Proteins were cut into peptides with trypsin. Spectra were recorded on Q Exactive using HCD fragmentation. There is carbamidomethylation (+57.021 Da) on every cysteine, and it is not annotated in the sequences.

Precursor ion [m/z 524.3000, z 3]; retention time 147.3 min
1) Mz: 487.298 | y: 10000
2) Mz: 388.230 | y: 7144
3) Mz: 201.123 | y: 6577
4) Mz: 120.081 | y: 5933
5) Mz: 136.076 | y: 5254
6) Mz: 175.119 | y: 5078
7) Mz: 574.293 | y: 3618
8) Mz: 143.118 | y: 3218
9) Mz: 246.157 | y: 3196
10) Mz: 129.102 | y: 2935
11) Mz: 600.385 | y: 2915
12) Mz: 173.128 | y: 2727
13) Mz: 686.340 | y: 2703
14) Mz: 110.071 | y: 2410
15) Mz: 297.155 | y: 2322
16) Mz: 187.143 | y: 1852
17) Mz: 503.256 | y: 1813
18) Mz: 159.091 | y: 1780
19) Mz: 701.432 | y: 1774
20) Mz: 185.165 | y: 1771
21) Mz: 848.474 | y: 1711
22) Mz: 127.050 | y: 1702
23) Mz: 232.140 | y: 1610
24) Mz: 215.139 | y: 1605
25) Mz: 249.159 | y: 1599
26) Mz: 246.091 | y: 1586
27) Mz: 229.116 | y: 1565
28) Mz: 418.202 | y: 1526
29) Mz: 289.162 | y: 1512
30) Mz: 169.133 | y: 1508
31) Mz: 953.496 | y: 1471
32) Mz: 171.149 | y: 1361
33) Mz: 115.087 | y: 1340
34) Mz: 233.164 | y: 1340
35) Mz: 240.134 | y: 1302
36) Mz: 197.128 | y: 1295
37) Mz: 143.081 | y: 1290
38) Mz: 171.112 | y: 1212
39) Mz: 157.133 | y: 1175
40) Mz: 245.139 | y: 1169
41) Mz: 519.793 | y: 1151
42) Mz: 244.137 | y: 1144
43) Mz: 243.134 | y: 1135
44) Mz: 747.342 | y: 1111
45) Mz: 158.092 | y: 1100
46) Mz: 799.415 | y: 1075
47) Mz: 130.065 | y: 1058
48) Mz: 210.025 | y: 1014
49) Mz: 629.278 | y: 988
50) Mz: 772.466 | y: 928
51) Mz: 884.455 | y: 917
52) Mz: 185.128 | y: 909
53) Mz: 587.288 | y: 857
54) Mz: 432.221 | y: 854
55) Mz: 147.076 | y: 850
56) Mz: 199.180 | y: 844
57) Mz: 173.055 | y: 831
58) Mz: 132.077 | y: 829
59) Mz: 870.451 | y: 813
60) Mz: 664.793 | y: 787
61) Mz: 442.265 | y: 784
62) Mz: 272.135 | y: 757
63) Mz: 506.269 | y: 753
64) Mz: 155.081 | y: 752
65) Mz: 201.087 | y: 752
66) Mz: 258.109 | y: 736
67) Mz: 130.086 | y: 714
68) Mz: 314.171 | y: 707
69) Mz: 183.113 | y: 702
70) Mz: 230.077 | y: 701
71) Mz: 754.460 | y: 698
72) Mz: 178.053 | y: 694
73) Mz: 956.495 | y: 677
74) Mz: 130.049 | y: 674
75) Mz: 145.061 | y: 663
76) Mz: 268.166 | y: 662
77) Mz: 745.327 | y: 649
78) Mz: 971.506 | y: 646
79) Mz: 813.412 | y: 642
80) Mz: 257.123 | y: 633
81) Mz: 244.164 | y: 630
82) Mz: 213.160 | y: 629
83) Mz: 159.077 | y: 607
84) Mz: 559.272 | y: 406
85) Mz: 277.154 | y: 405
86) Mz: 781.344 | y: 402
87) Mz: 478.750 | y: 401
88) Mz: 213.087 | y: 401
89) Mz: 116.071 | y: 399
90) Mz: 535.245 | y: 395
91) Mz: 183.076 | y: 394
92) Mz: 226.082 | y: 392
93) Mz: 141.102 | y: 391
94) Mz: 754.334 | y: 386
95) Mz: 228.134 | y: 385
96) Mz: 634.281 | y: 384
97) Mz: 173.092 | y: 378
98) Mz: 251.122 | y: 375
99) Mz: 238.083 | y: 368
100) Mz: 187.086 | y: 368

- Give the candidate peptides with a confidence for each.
  DIEKEALATLVVNR
Certainty: 99%

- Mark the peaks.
  175.119 → y1 +R
289.162 → y2 +N
388.230 → y3 +V
487.298 → y4 +V
600.385 → y5 +L
701.432 → y6 +T
772.466 → y7 +A
229.116 → b2 +DI
686.340 → b6
799.415 → b7 +L
870.451 → b8 +A
971.506 → b9 +T
158.092 → y1-NH3
272.135 → y2-NH3
754.460 → y7-H2O
953.496 → b9-H2O
201.123 → a2
314.171 → EAL internal
442.265 → KEAL internal

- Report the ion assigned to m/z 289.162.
  m/z 289.162, ion y2, the last 2 residues (NR), charge 1+.